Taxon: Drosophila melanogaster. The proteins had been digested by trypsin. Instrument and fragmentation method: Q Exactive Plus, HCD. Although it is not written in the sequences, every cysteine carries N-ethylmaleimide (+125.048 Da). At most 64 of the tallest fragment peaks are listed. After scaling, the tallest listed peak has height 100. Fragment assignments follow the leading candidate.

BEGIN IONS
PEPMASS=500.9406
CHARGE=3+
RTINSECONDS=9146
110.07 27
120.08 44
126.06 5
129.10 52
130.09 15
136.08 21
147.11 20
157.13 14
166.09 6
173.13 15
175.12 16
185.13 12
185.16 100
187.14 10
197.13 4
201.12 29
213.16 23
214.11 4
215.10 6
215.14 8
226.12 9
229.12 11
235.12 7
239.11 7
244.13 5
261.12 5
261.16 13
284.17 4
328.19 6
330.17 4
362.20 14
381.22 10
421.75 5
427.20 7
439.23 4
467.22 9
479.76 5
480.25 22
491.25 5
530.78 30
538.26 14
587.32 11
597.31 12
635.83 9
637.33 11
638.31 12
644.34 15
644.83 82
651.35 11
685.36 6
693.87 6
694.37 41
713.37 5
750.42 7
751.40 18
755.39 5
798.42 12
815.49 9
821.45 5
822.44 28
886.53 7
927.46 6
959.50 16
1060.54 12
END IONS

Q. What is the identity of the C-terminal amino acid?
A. K (lysine).

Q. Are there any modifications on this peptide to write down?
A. Affirmative: deamidation on Q10.

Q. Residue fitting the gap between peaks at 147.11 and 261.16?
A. For a gap of 114.05, the match is asparagine (N), with residue mass 114.04.

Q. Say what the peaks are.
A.
- y1+, 147.11
- y2+, 261.16
- y3+, 362.20
- y4+, 491.25
- y5+, 638.31
- y6+, 751.40
- y7+, 822.44
- y8+, 959.50
- y8++, 480.25
- y9+, 1060.54
- y9++, 530.78
- y10++, 587.32
- y11++, 644.83
- y12++, 694.37
- b2+, 213.16
- b3+, 328.19
- b7+, 750.42
- y1-H2O+, 129.10
- y1-NH3+, 130.09
- y2-NH3+, 244.13
- y11-H2O++, 635.83
- y12-H2O++, 685.36
- a2+, 185.16
- internal-AL-CO, 157.13
- internal-AL, 185.13
- internal-IT-CO, 187.14
- internal-IT-H2O, 197.13
- internal-DI-CO, 201.12
- internal-VD, 215.10
- internal-IT, 215.14
- internal-DI, 229.12
- internal-TH, 239.11
- internal-DIT, 330.17
- internal-DITH, 467.22
- immonium H, 110.07
- immonium F, 120.08

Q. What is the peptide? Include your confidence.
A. IVDITHALFQ[Deamidated]TNK
Confidence: 99%

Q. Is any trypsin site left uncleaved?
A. None present.

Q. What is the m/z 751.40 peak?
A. The m/z 751.40 peak is y6+, meaning the last 6 residues (LFQTNK), charge 1+.